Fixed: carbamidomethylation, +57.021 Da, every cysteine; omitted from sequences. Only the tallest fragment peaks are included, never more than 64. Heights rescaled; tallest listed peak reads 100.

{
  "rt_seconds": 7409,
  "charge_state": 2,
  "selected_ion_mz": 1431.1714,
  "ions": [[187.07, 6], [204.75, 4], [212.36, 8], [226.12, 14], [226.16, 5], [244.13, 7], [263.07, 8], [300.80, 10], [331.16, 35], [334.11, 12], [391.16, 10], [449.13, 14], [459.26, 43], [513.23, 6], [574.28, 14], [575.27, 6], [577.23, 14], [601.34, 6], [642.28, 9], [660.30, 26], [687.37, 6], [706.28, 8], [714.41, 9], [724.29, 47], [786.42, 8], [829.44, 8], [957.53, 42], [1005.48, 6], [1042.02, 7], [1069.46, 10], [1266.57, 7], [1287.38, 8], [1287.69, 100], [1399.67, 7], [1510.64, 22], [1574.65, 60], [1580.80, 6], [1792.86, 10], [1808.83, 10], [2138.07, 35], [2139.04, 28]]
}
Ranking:
* GEM[Oxidation]DKFPTFNFEDPKFEVLDKPQS | 0.99
Mass error: +0.6 ppm | Backbone bonds with an ion: 12 of 23 | From protein: ATP synthase peripheral stalk subunit F6, mitochondrial (Atp5pf, P21571) | Protein positions: 85-108 | Protein's organism: Rattus norvegicus | Order not shown by the fragments: G1-E2, P7-F9, N10-D13, P14-E17, P22-S24
Identified fragments: 187.07 = b2 | 226.12 = internal PQ | 226.16 = internal PK | 244.13 = internal DK | 263.07 = internal M[Oxidation]D | 331.16 = y3 | 334.11 = b3 | 391.16 = internal M[Oxidation]DK | 449.13 = b4 | 459.26 = y4 | 513.23 = b5-CH4SO | 574.28 = y5 | 577.23 = b5 | 660.30 = b6-CH4SO | 687.37 = y6 | 706.28 = b6-H2O | 714.41 = internal PKFEVL | 724.29 = b6 | 786.42 = y7 | 1069.46 = b9 | 1266.57 = b11-CH4SO | 1287.69 = y11 | 1510.64 = b13-CH4SO | 1574.65 = b13 | 1792.86 = y15 | 2138.07 = y18

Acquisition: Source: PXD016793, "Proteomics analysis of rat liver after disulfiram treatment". The analysed material came from Rattus norvegicus. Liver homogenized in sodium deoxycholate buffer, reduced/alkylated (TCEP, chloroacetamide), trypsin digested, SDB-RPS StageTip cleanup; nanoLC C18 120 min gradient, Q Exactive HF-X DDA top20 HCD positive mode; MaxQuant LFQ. enzyme=trypsin. Fragmentation: HCD.